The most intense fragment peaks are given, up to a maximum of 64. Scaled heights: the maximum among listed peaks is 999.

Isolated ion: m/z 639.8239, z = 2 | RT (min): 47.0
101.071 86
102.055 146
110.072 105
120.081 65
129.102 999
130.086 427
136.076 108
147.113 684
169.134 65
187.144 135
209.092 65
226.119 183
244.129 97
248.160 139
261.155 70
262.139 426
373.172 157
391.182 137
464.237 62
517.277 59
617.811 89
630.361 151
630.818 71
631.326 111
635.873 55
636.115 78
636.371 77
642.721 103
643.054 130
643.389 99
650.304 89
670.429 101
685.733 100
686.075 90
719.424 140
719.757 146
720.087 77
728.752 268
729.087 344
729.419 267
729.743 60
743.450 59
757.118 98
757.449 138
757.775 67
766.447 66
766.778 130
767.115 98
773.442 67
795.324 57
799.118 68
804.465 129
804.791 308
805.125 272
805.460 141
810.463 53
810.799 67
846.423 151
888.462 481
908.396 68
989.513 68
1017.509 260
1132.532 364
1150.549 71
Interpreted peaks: 102.055 -> E immonium, 129.102 -> y1-H2O+, 130.086 -> y1-NH3+, 147.113 -> y1+, 187.144 -> a2+, 244.129 -> y2-H2O+, 262.139 -> y2+, 373.172 -> y3-H2O+, 391.182 -> y3+, 630.818 -> parent-H2O++, 670.429 -> b6+, 773.442 -> b7+, 795.324 -> y7+, 888.462 -> b8+, 908.396 -> y8+, 989.513 -> a9+, 1017.509 -> b9+, 1132.532 -> b10+
Peptide candidates: {"TLRISVCDEDK": 0.99}
Modifications: none
Chemical formula: C52H91N15O20S
Theoretical neutral mass: 1277.6286 Da
Precursor mass error: +3.7 ppm
Matched intensity: 47%
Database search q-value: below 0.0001

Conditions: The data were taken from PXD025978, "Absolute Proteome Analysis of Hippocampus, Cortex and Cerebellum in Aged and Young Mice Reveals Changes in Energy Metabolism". The origin of the sample is Mus musculus. The sample: strain: C57BL/10J; extract: SDS lysate, MED FASP LysC and trypsin digest. Cleaved with trypsin. The instrument was Q Exactive HF, and the fragmentation method was HCD.